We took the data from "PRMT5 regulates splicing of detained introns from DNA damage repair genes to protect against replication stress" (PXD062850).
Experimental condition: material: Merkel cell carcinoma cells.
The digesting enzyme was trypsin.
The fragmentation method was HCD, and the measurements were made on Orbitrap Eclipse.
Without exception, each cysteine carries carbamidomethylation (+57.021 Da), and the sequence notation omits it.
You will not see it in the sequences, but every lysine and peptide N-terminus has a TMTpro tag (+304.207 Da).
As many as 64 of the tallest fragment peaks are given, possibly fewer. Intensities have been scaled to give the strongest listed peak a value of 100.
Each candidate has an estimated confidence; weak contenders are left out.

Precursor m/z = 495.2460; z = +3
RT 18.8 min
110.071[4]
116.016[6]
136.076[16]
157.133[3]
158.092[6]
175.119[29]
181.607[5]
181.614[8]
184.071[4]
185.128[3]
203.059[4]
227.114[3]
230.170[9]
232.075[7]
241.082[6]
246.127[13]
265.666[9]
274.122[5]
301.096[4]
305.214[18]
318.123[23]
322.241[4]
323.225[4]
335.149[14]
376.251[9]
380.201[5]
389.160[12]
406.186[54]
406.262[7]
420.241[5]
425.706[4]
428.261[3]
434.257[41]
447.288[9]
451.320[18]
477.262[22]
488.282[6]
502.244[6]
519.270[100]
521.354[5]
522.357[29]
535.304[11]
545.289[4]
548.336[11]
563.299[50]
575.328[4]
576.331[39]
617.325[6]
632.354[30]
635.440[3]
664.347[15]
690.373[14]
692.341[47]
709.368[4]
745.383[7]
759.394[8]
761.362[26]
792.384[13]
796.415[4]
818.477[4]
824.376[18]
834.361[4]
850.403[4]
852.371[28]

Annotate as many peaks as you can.
y1 +R (175.119) | y2 +C (335.149) | y3 +A (406.186) | y4 +L (519.270) | y5 +I (632.354) | y6 +C (792.384) | b1 +E (434.257) | b2 +E (563.299) | b3 +E (692.341) | b4 +C (852.371) | y1-NH3 (158.092) | y2-NH3 (318.123) | y3-NH3 (389.160) | y4-NH3 (502.244) | b2-H2O (545.289) | b4-H2O (834.361) | a1 (406.262) | a2 (535.304) | a3 (664.347) | a4 (824.376) | int LA-CO (157.133) | int LA (185.128) | int AC (232.075) | int CI-CO (246.127) | int CI (274.122) | tag ion (305.214)

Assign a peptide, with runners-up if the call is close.
EEECILACR [99%]

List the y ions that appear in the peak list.
y1, y2, y3, y4, y5 and y6.

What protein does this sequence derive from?
Kunitz-type protease inhibitor 1 (SPINT1, O43278), residues 293 to 301.